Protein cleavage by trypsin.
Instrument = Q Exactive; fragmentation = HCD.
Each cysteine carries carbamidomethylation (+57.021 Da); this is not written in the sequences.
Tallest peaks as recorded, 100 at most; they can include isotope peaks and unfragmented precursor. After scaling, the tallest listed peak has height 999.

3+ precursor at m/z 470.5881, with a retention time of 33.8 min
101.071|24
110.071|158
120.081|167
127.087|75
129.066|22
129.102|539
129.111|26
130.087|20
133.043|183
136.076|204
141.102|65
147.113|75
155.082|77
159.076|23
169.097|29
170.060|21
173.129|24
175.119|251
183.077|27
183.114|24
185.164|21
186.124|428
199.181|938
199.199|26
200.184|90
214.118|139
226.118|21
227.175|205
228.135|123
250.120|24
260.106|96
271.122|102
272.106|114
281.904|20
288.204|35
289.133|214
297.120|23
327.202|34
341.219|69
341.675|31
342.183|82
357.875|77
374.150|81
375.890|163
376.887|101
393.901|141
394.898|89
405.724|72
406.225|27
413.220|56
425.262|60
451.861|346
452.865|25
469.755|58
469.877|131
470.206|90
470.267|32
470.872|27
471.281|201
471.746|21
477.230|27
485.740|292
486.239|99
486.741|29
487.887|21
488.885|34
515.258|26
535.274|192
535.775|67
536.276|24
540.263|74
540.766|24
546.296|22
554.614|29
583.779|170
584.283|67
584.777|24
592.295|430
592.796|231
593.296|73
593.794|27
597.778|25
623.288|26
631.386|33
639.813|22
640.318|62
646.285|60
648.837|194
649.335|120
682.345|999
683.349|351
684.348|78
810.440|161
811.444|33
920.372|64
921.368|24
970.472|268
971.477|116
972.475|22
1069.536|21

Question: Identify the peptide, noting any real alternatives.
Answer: LLNVCKPCHLR (prob. 99%)

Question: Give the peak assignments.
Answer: 682.35 is y5+ | 199.18 is a2+ | 592.30 is y9++ | 186.12 is int(NV-CO) | 683.35 is y5+ iso1 | 485.74 is y7++ | 970.47 is y7+ | 175.12 is y1+ | 592.80 is y9++ iso1 | 289.13 is int(CK) | 227.18 is b2+ | 648.84 is y10++ | 535.27 is y8++ | 133.04 is immonium C(cam) | 583.78 is y9-NH3++ | 810.44 is y6+ | 110.07 is immonium H | 214.12 is int(NV) | 228.14 is int(LN) | 649.34 is y10++ iso1 | 971.48 is y7+ iso1 | 486.24 is y7++ iso1 | 260.11 is int(VC) | 200.18 is a2+ iso1 | 374.15 is int(NVC) | 684.35 is y5+ iso2 | 593.30 is y9++ iso2 | 405.72 is y6++ | 341.22 is b3+ | 584.28 is y9-NH3++ iso1 | 535.78 is y8++ iso1 | 640.32 is y10-NH3++ | 425.26 is y3+ | 288.20 is y2+ | 327.20 is int(LNV) | 811.44 is y6+ iso1 | 341.68 is y5++ | 486.74 is y7++ iso2 | 477.23 is y7-NH3++ | 406.23 is y6++ iso1 | 593.79 is y9++ iso3 | 536.28 is y8++ iso2 | 972.48 is y7+ iso2 | 1069.54 is y8+